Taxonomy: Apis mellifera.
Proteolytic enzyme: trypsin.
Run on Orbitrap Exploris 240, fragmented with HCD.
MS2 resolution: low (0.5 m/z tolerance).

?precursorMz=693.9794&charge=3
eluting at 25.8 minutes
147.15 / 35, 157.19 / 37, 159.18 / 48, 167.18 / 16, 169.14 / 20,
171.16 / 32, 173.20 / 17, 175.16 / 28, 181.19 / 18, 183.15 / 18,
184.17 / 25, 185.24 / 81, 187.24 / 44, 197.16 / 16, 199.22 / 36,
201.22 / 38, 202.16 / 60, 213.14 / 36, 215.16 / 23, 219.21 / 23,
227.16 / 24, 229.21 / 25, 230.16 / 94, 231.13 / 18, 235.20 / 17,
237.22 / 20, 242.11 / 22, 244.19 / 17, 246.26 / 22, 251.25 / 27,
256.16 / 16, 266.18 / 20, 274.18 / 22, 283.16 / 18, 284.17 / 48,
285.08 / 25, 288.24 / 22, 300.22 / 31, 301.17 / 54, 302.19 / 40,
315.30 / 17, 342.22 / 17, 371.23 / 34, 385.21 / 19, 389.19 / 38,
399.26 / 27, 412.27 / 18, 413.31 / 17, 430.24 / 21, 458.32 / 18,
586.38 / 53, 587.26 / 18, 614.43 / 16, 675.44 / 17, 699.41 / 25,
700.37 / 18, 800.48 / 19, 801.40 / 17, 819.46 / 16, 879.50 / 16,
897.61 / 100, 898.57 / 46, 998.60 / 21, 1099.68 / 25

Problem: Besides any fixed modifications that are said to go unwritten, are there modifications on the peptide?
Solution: Nope.

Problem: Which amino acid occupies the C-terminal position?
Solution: K = lysine.

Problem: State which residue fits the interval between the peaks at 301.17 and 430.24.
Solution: The gap equals 129.07 and corresponds to glutamate (E), which has a residue mass of 129.04.

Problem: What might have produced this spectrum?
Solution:
- NDAESWDYTTPTLGSSAHK (prob. 99%)

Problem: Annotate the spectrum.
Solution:
* 897.61 = y9
* 230.16 = b2
* 202.16 = a2
* 301.17 = b3
* 586.38 = y6
* 159.18 = imm W
* 284.17 = y2
* 898.57 = y9 iso1
* 213.14 = b2-NH3
* 147.15 = y1
* 300.22 = y9 3+
* 699.41 = y7
* 1099.68 = y11
* 998.60 = y10
* 430.24 = b4
* 266.18 = y2-H2O
* 800.48 = y8
* 587.26 = y6 iso1
* 412.27 = b4-H2O
* 283.16 = b3-H2O
* 879.50 = y9-H2O